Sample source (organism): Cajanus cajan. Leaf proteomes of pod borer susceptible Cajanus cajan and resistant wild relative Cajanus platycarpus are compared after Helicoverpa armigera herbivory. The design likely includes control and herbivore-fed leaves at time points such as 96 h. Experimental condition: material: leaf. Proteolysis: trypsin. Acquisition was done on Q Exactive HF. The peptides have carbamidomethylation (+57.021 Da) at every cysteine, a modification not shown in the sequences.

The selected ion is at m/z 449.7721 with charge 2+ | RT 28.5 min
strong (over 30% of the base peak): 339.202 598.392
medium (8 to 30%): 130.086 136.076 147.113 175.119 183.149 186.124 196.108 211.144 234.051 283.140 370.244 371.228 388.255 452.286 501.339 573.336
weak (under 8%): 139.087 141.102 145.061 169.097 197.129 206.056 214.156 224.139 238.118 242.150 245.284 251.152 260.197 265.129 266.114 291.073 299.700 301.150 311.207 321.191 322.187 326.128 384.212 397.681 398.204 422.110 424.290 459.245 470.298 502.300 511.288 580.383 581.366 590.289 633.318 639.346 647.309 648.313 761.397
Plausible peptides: {"DGKPIQLK": "very high, 99%"}
Mods: none
Bond coverage: 5 of 7
Protein's organism: Cajanus cajan
Order not shown by the fragments: D1-K3
Fragment matches:
598.392	y5
339.202	int PIQ
186.124	int GK
452.286	int PIQL
183.149	int PI-CO
371.228	y3-NH3
283.140	b3-H2O
388.255	y3
130.086	y1-NH3
147.113	y1
370.244	y3-H2O
211.144	int PI
501.339	y4
299.700	y5++
242.150	int IQ
511.288	b5
260.197	y2
639.346	b6
301.150	b3
214.156	int IQ-CO
581.366	y5-NH3
145.061	a2
398.204	b4